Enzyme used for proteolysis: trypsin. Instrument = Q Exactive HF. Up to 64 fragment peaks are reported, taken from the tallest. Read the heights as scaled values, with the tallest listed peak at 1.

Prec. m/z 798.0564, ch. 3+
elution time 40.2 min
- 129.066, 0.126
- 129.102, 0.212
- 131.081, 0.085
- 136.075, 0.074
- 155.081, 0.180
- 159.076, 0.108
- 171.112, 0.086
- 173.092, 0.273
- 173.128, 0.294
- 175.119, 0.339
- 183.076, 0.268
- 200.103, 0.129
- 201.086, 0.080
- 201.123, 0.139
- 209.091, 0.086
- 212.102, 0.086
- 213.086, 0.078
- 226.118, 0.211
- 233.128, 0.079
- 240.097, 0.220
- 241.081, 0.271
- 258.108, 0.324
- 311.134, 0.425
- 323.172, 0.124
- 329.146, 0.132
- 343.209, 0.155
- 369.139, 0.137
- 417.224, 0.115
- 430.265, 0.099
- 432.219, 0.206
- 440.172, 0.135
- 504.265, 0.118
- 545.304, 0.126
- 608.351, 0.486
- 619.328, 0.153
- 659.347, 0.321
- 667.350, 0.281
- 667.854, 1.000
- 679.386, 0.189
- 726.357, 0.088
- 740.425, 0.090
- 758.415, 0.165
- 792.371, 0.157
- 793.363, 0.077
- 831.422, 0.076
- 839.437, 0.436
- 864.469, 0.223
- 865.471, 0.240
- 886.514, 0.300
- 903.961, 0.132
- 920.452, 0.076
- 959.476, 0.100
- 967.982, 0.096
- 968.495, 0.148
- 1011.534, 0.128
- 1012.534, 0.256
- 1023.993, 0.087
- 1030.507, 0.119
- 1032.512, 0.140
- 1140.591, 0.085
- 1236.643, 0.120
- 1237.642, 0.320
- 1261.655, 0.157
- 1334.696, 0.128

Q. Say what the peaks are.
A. y1 +R at 175.12; y4 +GAE at 432.22; y5 +I at 545.30; y6 +N at 659.35; y7 +V at 758.42; y8 +K at 886.51; y11 +PYD at 1261.66; y14++ +PYR at 839.44; y15++ +E at 903.96; y16++ +Q at 967.98; y17++ +E at 1032.51; b2 +EA at 201.09; b3 +Q at 329.15; y16-NH3++ at 959.48; y17-NH3++ at 1023.99; b2-H2O at 183.08; b3-H2O at 311.13; b4-H2O at 440.17; a2 at 173.09; p-NH3+++ at 792.37; int GAE-H2O at 240.10; int GAE at 258.11; int PYR at 417.22; immonium Y at 136.08

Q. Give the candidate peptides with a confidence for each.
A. EAQEQEPYRPYDKVNIGAER
Certainty: 0.99
Alternatives: -